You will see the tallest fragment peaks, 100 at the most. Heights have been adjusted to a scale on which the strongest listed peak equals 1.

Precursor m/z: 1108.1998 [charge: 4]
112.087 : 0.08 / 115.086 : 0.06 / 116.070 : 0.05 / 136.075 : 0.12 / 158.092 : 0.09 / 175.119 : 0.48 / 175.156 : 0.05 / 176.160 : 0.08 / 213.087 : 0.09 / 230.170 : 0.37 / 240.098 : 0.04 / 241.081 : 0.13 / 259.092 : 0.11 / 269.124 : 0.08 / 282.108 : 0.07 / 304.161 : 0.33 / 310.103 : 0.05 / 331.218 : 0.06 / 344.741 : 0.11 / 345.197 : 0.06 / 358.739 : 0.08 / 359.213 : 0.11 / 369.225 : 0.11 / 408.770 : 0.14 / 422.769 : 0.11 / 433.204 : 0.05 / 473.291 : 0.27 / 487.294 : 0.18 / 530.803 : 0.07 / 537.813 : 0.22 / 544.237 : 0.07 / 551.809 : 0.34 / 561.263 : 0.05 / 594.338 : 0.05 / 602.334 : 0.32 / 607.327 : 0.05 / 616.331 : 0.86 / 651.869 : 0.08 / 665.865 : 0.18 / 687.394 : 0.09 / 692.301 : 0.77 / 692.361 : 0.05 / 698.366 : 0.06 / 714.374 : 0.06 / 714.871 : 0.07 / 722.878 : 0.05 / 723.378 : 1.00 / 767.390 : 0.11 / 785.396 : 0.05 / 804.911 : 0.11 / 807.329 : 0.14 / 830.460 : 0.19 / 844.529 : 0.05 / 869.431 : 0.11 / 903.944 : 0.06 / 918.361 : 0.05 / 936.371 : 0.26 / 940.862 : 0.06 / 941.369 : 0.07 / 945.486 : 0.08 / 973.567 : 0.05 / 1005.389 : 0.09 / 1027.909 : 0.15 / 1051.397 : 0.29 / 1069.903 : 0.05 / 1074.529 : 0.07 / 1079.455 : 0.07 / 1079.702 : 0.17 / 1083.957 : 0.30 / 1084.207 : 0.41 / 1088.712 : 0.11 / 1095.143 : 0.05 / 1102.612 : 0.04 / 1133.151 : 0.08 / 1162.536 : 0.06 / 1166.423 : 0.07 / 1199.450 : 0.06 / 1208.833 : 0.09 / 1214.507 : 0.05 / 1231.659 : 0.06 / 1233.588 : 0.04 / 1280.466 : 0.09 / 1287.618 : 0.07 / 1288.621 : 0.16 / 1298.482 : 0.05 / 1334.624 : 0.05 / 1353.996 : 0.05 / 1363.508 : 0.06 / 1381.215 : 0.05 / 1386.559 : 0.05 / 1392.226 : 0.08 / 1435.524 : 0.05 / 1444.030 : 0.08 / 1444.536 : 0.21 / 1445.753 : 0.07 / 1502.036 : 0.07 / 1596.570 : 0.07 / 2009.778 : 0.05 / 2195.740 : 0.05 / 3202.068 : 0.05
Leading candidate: [TMT6plex]-EK[TMT6plex]QEEEVDYES[Phospho]EEEEEREGEENDDEDMQEER (prob. 99%)
PTMs: a TMT 6/10/11-plex tag on the N-terminus, a TMT 6/10/11-plex tag on K2 and phosphorylation on S11
Calculated monoisotopic mass: 4428.7750 Da
Precursor mass error: -1.1 ppm
Taxon: Homo sapiens
Precursor neutral mass: 4428.770 Da
Annotated peaks: 112.087 = immonium R-NH3 | 136.075 = immonium Y | 158.092 = y1-NH3 | 175.119 = y1 | 230.170 = intact tag | 241.081 = int(EE-H2O) | 259.092 = int(EE) | 304.161 = y2 | 331.218 = a1 | 358.739 = b2++ | 359.213 = b1 | 422.769 = b3++ | 433.204 = y3 | 487.294 = b4++ | 544.237 = y4-NH3 | 551.809 = b5++ | 561.263 = y4 | 607.327 = b6-H2O++ | 616.331 = b6++ | 665.865 = b7++ | 692.301 = y5 | 714.374 = b8-H2O++ | 714.871 = b8-NH3++ | 723.378 = b8++ | 804.911 = b9++ | 807.329 = y6 | 844.529 = b3 | 869.431 = b10++ | 903.944 = b11-H3PO4++ | 918.361 = y7-H2O | 936.371 = y7 | 940.862 = y15++ | 941.369 = y15++ M+1 | 973.567 = b4 | 1005.389 = y16++ | 1051.397 = y8 | 1069.903 = y17++ | 1102.612 = b5 | 1166.423 = y9 | 1231.659 = b6 | 1280.466 = y10 | 1444.030 = y23-H3PO4++ | 1444.536 = y23-H3PO4++ M+1 | 1445.753 = b8

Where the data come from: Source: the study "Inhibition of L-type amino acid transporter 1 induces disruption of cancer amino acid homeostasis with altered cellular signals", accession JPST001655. Biological source: Homo sapiens. Sample details: material: biliary tract cancer cells; strain: KKU-100; time: 30 min; extract: Fe(III)-IMAC phosphopeptide enrichment. Protease used: trypsin. Instrument used: Q Exactive.